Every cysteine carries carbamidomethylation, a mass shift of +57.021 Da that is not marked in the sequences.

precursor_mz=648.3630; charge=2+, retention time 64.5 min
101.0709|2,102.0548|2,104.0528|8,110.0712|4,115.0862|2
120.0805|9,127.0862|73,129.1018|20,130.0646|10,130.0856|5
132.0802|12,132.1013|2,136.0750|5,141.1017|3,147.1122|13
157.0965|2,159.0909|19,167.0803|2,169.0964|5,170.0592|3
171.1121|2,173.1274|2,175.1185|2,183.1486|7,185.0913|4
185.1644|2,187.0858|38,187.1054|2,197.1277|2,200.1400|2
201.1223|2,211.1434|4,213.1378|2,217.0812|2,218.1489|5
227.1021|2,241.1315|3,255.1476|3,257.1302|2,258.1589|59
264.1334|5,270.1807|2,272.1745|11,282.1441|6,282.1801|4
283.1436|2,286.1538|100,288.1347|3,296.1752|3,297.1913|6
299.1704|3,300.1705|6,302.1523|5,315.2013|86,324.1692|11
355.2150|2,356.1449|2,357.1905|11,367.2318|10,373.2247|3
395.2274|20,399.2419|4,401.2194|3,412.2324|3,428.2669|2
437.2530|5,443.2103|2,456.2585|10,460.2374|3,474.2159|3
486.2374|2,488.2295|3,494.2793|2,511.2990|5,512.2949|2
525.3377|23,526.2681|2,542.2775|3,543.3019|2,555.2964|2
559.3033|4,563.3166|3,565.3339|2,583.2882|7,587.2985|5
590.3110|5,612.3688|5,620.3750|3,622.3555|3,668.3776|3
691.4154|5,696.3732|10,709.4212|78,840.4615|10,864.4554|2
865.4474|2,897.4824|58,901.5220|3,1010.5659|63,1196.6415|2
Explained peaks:
ion	m/z
y1 +K	147.1122
y2 +A	218.1489
y3 +P	315.2013
y5 +PI	525.3377
y6 +S	612.3688
y7 +P	709.4212
y7^2	355.2150
y8 +M	840.4615
y9 +G	897.4824
y10 +L	1010.5659
y11 +W	1196.6415
b2 +VW	286.1538
b3 +L	399.2419
b4 +G	456.2585
b5 +M	587.2985
y1-H2O	129.1018
y1-NH3	130.0856
y2-H2O	200.1400
y2-NH3	201.1223
y3-H2O	297.1913
y7-H2O	691.4154
y11-NH3^2	590.3110
a2	258.1589
a4	428.2669
a5	559.3033
internal PA-CO	141.1017
internal PS-CO	157.0965
internal PS-H2O	167.0803
internal PA	169.0964
internal LG	171.1121
internal PI-CO	183.1486
internal PS	185.0913
internal PI	211.1434
internal PSP-H2O	264.1334
internal WL-CO	272.1745
internal PSP	282.1441
internal IPA	282.1801
internal WL	300.1705
internal LGM	302.1523
internal WLG	357.1905
internal PSPI	395.2274
internal WLGM	488.2295
internal PSPIPA	563.3166
immonium M	104.0528
immonium W	159.0909
Interpretation: VWLGMPSPIPAK
Reliability: 0.99
PTMs: none | Chemical formula: C62H98N14O14S | Error: +0.5 ppm | Share of listed intensity explained: 70% | Backbone bonds with an ion: 10 of 11 | Observed mass: 1294.711 Da | Residues whose order the peaks leave open: P8-I9

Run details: The sample was obtained from Homo sapiens. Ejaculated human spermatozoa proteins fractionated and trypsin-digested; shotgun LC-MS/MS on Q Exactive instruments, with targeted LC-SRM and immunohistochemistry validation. Recorded for this sample: material: ejaculated spermatozoa. Fragmentation = HCD.